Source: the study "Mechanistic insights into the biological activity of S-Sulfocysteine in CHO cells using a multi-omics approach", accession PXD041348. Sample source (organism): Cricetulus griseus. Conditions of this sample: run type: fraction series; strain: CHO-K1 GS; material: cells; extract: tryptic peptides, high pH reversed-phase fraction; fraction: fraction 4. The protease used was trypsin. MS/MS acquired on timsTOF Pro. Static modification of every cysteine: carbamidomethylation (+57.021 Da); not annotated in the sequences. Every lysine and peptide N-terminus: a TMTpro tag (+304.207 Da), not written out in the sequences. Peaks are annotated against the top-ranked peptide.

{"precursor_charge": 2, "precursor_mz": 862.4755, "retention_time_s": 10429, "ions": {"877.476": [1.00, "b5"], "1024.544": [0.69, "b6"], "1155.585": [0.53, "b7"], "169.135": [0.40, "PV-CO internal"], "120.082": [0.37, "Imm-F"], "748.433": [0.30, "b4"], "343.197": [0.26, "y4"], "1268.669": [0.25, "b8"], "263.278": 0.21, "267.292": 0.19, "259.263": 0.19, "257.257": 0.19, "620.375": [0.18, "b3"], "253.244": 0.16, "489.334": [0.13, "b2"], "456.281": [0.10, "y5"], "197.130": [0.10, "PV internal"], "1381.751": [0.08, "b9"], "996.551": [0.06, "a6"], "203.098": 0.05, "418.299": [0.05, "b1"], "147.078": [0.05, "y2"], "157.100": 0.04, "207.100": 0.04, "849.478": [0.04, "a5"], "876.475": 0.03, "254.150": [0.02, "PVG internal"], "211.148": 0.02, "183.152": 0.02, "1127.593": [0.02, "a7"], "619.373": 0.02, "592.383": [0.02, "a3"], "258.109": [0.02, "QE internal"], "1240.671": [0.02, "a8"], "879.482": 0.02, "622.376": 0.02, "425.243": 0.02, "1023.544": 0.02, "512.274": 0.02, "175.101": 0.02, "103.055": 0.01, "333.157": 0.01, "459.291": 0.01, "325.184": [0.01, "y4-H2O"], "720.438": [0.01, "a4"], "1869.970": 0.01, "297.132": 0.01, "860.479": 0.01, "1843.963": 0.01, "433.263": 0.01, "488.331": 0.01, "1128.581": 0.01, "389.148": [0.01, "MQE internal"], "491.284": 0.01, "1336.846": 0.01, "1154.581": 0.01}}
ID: LAMQEFMILPVGA 99%
Modifications: only the fixed ones
Elemental formula: C73[13C]7H131N15[15N]2O20S2
Matched intensity: 77%
Measured neutral mass: 1722.936 Da
Peptide ends: one end was not made by the enzyme
Order not fixed by the main ion series: P10-V11, G12-A13